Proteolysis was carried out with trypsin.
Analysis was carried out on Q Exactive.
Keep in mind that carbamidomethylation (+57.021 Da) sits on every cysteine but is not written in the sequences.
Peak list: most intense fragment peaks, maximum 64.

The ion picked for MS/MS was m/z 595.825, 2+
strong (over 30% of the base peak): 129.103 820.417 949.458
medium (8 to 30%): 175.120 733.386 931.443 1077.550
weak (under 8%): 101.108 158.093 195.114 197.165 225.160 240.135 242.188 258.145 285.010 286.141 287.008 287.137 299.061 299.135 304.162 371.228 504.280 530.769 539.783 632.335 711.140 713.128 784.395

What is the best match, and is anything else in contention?
IKESTQSIER (near certain, 99%)

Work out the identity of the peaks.
* 101.108 = immonium K
* 158.093 = y1-17
* 175.120 = y1
* 225.160 = b2-17
* 240.135 = int. KE-18
* 242.188 = b2
* 258.145 = int. KE
* 287.137 = y2-17
* 304.162 = y2
* 371.228 = b3
* 504.280 = y4
* 530.769 = y9-17^2
* 632.335 = y5
* 733.386 = y6
* 820.417 = y7
* 931.443 = y8-18
* 949.458 = y8
* 1077.550 = y9

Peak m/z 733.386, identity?
The m/z 733.386 peak is y6, meaning the last 6 residues (TQSIER), charge 1+.